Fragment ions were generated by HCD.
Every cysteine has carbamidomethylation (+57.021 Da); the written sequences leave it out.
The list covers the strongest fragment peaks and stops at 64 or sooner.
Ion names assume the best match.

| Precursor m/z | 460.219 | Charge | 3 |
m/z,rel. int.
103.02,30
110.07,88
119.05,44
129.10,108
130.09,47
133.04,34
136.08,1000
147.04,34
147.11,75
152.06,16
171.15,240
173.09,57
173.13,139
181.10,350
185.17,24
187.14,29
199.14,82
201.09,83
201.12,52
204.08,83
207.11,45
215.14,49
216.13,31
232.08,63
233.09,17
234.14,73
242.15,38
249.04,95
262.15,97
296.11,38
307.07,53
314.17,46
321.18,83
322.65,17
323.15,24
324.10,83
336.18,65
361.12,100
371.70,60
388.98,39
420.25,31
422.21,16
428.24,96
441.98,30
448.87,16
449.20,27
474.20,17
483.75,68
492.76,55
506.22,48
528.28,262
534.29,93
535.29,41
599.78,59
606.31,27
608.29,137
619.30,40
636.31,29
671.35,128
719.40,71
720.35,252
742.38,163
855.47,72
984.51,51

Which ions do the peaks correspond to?
147.11 y1 | 234.14 y2 | 321.18 y3 | 420.25 y4 | 534.29 y5 | 671.35 y6 | 336.18 y6²⁺ | 742.38 y7 | 371.70 y7²⁺ | 855.47 y8 | 428.24 y8²⁺ | 984.51 y9 | 492.76 y9²⁺ | 528.28 y10²⁺ | 608.29 y11²⁺ | 324.10 b2 | 129.10 y1-H2O | 130.09 y1-NH3 | 216.13 y2-H2O | 483.75 y9-H2O²⁺ | 599.78 y11-NH3²⁺ | 296.11 a2 | 173.09 internal AE-CO | 201.09 internal AE | 204.08 internal CA-CO | 232.08 internal CA | 314.17 internal AEI | 323.15 internal AHN | 361.12 internal CAE | 422.21 internal AHNV | 474.20 internal CAEI | 110.07 immonium H | 133.04 immonium C(cam) | 136.08 immonium Y

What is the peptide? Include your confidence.
YCAEIAHNVSSK (99%)

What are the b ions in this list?
b2.